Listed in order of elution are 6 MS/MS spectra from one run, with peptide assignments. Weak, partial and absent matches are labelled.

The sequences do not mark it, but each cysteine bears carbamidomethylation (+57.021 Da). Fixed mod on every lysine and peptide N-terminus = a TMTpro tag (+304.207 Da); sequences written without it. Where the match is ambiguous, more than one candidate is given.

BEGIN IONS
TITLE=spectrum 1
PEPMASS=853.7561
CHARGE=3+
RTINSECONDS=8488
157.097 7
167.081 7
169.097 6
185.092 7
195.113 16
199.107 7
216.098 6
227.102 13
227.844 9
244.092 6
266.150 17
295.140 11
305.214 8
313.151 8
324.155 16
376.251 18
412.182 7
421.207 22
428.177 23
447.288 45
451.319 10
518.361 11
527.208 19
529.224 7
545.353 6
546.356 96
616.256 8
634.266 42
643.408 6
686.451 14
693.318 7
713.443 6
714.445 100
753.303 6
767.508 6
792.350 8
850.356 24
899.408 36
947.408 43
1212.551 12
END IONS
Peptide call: AAVPAPPPEPEGQDPPAPSQDTS
Match confidence: 90%
Other contenders: n/a
Molecular formula: C105[13C]7H172N26[15N]2O40
Precursor mass error: +0.1 ppm
Matched intensity: 81%
Precursor neutral mass: 2558.246 Da
Order taken from the database: P6-D14, P15-A17, P18-S23
Fragment ions: y6 (634.266) | y9 (899.408) | b1 (376.251) | b2 (447.288) | b3 (546.356) | b4 (643.408) | b5 (714.445) | y6-H2O (616.256) | a3 (518.361) | a5 (686.451) | int. PS-CO (157.097) | int. PS-H2O (167.081) | int. PA (169.097) | int. PS (185.092) | int. PP (195.113) | int. PE-CO (199.107) | int. SQ (216.098) | int. PE (227.102) | int. QD (244.092) | int. PAP (266.150) | int. PSQ-H2O (295.140) | int. PSQ (313.151) | int. PPE (324.155) | int. PEGQ (412.182) | int. PPPE (421.207) | int. PSQD (428.177) | int. PEGQD (527.208) | int. PSQDT (529.224) | tag ion (305.214)

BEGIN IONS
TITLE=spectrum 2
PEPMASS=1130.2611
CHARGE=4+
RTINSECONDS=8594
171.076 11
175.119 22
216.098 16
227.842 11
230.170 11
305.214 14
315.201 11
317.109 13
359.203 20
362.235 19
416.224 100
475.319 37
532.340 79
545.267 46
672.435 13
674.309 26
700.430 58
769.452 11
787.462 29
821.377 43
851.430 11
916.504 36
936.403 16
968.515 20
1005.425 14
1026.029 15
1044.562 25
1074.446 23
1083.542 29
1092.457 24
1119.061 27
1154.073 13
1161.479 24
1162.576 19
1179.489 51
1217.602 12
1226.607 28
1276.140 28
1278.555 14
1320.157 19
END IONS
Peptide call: GLGPASEQSENEKDDASQVSSTSNDVSSS[+79.9663]DFEEGPSR
Match confidence: 80%
Other contenders: GLGPASEQSENEKDDASQVSSTSNDVSS[+79.9663]SDFEEGPSR, probability 15%
Localization is not certain.
Precursor neutral mass: 4517.015 Da
Fragment ions (top candidate): y1 (175.119) | y3 (359.203) | y4 (416.224) | y5 (545.267) | y6 (674.309) | y7 (821.377) | y8 (936.403) | b1 (362.235) | b2 (475.319) | b3 (532.340) | b5 (700.430) | b6 (787.462) | b7 (916.504) | b8 (1044.562) | b13^2+ (968.515) | b14^2+ (1026.029) | b15^2+ (1083.542) | b16^2+ (1119.061) | b17^2+ (1162.576) | b18^2+ (1226.607) | b19^2+ (1276.140) | y9-H3PO4 (1005.425) | y10-H3PO4 (1092.457) | y11-H3PO4 (1179.489) | y12-H3PO4 (1278.555) | b6-H2O (769.452) | b17-NH3^2+ (1154.073) | b18-H2O^2+ (1217.602) | a5 (672.435) | int. QS (216.098) | int. SND (317.109) | tag ion (305.214)

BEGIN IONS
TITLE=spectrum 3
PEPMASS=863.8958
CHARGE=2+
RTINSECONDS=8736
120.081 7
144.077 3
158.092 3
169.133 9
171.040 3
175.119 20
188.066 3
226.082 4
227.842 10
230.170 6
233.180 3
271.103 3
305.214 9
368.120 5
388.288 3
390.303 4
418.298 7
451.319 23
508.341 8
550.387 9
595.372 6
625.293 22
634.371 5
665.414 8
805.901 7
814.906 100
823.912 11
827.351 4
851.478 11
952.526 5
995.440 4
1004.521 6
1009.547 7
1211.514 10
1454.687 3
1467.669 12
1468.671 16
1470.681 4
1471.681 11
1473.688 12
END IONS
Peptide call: ISEVS[+79.9663]SDSFTDR
Match confidence: 85%
Other contenders: n/a
Molecular formula: C63[13C]7H113N16[15N]2O30P
Precursor mass error: -0.7 ppm
Matched intensity: 51%
Precursor neutral mass: 1725.777 Da
Order taken from the database: S2-E3, V4-S5, S6-D7, S8-D11
Fragment ions: y1 (175.119) | y5 (625.293) | y7 (827.351) | b1 (418.298) | b3 (634.371) | y1-NH3 (158.092) | y9-H3PO4 (995.440) | y11-H3PO4 (1211.514) | b7-H3PO4 (1004.521) | b11-H3PO4 (1454.687) | a1 (390.303) | precursor-H3PO4^2+ (814.906) | Imm-F (120.081) | tag ion (305.214)

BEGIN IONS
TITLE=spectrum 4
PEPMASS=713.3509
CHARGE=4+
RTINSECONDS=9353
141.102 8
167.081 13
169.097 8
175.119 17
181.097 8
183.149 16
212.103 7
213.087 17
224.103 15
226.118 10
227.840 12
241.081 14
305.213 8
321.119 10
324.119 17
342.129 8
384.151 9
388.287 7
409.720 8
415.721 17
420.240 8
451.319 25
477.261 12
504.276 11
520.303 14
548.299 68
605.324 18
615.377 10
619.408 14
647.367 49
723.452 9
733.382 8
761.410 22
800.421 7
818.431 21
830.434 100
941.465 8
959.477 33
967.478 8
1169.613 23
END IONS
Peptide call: DGAVNGPSVVGDQT[+79.9663]PIEPQTSIER
Match confidence: 55%
Other contenders: DGAVNGPS[+79.9663]VVGDQTPIEPQTSIER, probability 40%
Localization is not certain.
Precursor neutral mass: 2849.374 Da
Fragment ions (top candidate): y1 (175.119) | y4 (504.276) | y5 (605.324) | y6 (733.382) | y7 (830.434) | y7^2+ (415.721) | y8 (959.477) | y10 (1169.613) | b1 (420.240) | b2 (477.261) | b3 (548.299) | b4 (647.367) | b5 (761.410) | b6 (818.431) | y8-H2O (941.465) | b6-H2O (800.421) | a3 (520.303) | int. PQ (226.118) | tag ion (305.213)

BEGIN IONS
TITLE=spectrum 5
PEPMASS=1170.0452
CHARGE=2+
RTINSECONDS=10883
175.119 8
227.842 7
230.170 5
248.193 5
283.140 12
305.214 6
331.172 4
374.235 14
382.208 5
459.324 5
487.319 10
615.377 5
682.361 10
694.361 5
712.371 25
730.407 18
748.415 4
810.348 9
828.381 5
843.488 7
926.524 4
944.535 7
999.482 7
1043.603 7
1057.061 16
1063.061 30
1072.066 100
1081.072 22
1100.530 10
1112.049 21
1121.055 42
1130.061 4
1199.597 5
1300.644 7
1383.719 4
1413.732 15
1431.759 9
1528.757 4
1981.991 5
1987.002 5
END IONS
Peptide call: S[+79.9663]IQDLTVTGTEPGQVS[+79.9663]SR
Match confidence: 90%
Other contenders: S[+79.9663]IQDLTVTGTEPGQVSS[+79.9663]R, probability 5%
Localization is not certain.
Molecular formula: C85[13C]7H158N24[15N]2O40P2
Precursor mass error: -0.9 ppm
Matched intensity: 46%
Precursor neutral mass: 2338.076 Da
Order taken from the database: S1-D4, L5-E11, P12-S17
Fragment ions (top candidate): y1 (175.119) | y7 (810.348) | b4 (828.381) | y3-H3PO4 (331.172) | y7-H3PO4 (712.371) | y10-H3PO4 (999.482) | y11-H3PO4 (1100.530) | y12-H3PO4 (1199.597) | y13-H3PO4 (1300.644) | y14-H3PO4 (1413.732) | y15-H3PO4 (1528.757) | b2-H3PO4 (487.319) | b3-H3PO4 (615.377) | b4-H3PO4 (730.407) | b5-H3PO4 (843.488) | b6-H3PO4 (944.535) | b7-H3PO4 (1043.603) | b11-H3PO4 (1431.759) | precursor-H3PO4^2+ (1121.055) | int. PGQ (283.140) | int. PGQV (382.208) | tag ion (305.214)

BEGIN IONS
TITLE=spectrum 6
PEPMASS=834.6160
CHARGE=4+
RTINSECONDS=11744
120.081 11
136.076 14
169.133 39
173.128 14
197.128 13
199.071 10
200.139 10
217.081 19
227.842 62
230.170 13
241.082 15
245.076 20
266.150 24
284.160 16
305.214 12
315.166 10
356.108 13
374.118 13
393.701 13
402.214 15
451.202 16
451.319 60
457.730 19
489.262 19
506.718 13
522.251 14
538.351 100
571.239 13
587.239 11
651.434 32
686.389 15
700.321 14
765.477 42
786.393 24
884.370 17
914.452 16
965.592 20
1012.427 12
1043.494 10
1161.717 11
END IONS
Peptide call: S[+79.9663]DIS[+79.9663]DQEEDEESEGCPVSINLSK
Match confidence: 90%
Other contenders: n/a
Molecular formula: C118[13C]14H215N29[15N]4O60P2S
Precursor mass error: +0.4 ppm
Matched intensity: 63%
Precursor neutral mass: 3334.435 Da
Order taken from the database: S1-D2, S4-C15, P16-V17, S18-I19
Fragment ions: y1 (451.319) | y2 (538.351) | y3 (651.434) | y4 (765.477) | y6 (965.592) | y8 (1161.717) | b2 (587.239) | b3 (700.321) | b2-H3PO4 (489.262) | b5-H3PO4 (884.370) | b6-H3PO4 (1012.427) | int. PV-CO (169.133) | int. PV (197.128) | int. ES-H2O (199.071) | int. ES (217.081) | int. ED (245.076) | int. PVS-H2O (266.150) | int. PVS (284.160) | int. SIN (315.166) | int. EED-H2O (356.108) | int. EED (374.118) | tag ion (305.214)

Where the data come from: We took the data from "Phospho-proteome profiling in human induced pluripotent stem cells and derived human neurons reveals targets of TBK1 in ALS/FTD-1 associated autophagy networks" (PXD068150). The biological material was derived from Homo sapiens. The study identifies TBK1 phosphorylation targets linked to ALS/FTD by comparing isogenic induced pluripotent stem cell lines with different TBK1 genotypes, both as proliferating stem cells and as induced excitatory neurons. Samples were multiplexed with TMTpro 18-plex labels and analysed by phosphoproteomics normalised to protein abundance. The sample: method: TMTpro 18-plex, Orbitrap HCD MS2. The peptides come from proteins digested with trypsin. Fragmentation = HCD.